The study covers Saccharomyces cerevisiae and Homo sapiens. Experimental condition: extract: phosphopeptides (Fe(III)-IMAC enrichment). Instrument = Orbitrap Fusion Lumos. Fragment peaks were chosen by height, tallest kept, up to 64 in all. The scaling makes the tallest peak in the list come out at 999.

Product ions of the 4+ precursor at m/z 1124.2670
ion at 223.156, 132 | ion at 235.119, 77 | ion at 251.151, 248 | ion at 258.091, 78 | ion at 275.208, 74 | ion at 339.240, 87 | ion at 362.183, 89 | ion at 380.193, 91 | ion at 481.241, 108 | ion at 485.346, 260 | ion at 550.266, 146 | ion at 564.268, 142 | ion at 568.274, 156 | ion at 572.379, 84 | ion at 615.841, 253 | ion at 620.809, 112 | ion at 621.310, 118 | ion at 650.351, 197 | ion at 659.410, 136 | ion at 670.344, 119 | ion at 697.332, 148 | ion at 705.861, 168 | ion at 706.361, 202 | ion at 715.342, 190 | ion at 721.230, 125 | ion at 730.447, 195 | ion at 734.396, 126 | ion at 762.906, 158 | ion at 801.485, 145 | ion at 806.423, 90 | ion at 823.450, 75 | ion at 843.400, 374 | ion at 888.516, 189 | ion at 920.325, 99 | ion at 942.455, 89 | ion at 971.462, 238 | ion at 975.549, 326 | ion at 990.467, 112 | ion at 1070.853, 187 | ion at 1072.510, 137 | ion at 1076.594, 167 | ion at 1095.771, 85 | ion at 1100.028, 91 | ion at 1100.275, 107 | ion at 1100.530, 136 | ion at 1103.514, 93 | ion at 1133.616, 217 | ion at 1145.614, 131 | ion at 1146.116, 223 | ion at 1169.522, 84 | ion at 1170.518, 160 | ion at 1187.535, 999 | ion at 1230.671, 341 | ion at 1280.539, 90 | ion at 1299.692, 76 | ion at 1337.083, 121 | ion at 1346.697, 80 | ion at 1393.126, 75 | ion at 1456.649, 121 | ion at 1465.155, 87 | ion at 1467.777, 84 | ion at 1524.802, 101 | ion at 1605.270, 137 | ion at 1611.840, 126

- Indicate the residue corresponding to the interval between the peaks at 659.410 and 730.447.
  The residue matching the gap of 71.037 is alanine (A), residue mass 71.037.

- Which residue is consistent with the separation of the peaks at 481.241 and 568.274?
  The gap is 87.033, which matches serine (S), residue mass 87.032.

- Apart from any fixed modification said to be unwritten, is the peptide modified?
  Yes. To report: carbamidomethylation on C12, carbamidomethylation on C13 and phosphorylation on S29.

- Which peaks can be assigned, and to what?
    275.208 y2 +KK
  485.346 y4 +PL
  572.379 y5 +S
  659.410 y6 +S
  730.447 y7 +A
  801.485 y8 +A
  888.516 y9 +S
  975.549 y10 +S
  1076.594 y11 +T
  1133.616 y12 +G
  1230.671 y13 +P
  615.841 y13^2+
  251.151 b2 +HL
  380.193 b3 +E
  481.241 b4 +T
  568.274 b5 +S
  715.342 b6 +F
  843.400 b7 +Q
  971.462 b8 +Q
  1072.510 b9 +T
  1187.535 b10 +D
  1393.126 b24^2+
  1465.155 b26^2+ +SG
  1299.692 y14-H3PO4
  650.351 y14-H3PO4^2+
  1467.777 y16-H3PO4
  734.396 y16-H3PO4^2+
  1524.802 y17-H3PO4
  762.906 y17-H3PO4^2+
  1611.840 y18-H3PO4
  806.423 y18-H3PO4^2+
  1145.614 y24-H3PO4^2+
  1605.270 y32-H3PO4^2+
  362.183 b3-H2O
  550.266 b5-H2O
  697.332 b6-H2O
  1169.522 b10-H2O
  1170.518 b10-NH3
  1456.649 b26-NH3^2+
  223.156 a2
  235.119 internal-PH
  258.091 internal-PC[Carbamidomethyl]
  339.240 internal-PLK
  721.230 internal-PC[Carbamidomethyl]C[Carbamidomethyl]TSD
  1146.116 y24-H3PO4^2+ isotope

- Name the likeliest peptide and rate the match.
  - HLETSFQQTDPC[Carbamidomethyl]C[Carbamidomethyl]TSDAQPHAFLLSGPAS[Phospho]PGTSSAASSPLKK (almost certain)